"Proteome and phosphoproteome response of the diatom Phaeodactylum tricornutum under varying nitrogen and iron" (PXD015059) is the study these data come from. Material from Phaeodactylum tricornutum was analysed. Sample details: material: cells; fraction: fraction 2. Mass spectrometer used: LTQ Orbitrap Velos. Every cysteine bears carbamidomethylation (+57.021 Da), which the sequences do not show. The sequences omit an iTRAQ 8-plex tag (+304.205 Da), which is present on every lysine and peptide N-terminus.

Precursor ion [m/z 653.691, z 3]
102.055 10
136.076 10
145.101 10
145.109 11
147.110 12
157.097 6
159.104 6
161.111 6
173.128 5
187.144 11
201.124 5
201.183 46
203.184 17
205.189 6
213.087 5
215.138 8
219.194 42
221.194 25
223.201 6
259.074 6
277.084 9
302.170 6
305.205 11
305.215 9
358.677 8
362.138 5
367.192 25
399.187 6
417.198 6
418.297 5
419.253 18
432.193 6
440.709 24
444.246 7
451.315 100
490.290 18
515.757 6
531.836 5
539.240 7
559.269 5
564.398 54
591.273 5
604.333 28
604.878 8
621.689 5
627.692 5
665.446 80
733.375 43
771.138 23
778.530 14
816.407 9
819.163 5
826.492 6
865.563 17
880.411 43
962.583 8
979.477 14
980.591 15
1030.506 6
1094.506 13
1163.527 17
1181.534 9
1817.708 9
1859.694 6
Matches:
1. NANEM(+15.99)VDSLTLK	99%
Modifications: oxidation on M5
Formula: C69[13C]14H143N21[15N]2O28S
Matched intensity: 60%
Backbone bonds with an ion: 11 of 11
Assigned peaks:
y1 451.315
y2 564.398
y3 665.446
y4 778.530
y5 865.563
y6 980.591
b1 419.253
b2 490.290
b3 604.333
b4 733.375
b5 880.411
b6 979.477
b7 1094.506
b8 1181.534
y6-H2O 962.583
b5-CH4SO 816.407
b7-CH4SO 1030.506
b8-H2O 1163.527
int. SL-CO 173.128
int. LT-CO 187.144
int. SL 201.124
int. LT 215.138
int. EM(+15.99)-H2O 259.074
int. EM(+15.99) 277.084
int. SLT 302.170
int. M(+15.99)VD 362.138
int. DSLT 417.198
immonium E 102.055
tag ion 305.215